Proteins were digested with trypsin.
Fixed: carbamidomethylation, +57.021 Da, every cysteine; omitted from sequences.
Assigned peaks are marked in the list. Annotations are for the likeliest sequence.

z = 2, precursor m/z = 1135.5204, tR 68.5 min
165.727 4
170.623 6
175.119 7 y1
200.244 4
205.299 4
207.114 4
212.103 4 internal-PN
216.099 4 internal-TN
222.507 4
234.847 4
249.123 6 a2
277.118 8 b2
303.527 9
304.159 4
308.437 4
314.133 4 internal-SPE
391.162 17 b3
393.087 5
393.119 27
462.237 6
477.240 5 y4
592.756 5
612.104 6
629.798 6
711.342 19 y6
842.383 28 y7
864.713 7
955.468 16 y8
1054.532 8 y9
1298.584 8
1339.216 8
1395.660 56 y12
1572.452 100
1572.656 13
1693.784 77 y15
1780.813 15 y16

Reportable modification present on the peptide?
No, none.

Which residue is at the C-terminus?
Arginine, symbol R.

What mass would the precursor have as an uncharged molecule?
2269.026 Da, the result of (m/z minus 1.00728) times 2.

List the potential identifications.
FENVSPNSPEDVLMSFSTNR (secure, 99%)

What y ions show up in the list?
y1, y4, y6, y7, y8, y9, y12, y15 and y16.

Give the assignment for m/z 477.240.
Assignment for m/z 477.240: y4, i.e. the last 4 residues (STNR), charge 1+.

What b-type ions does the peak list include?
b2 and b3.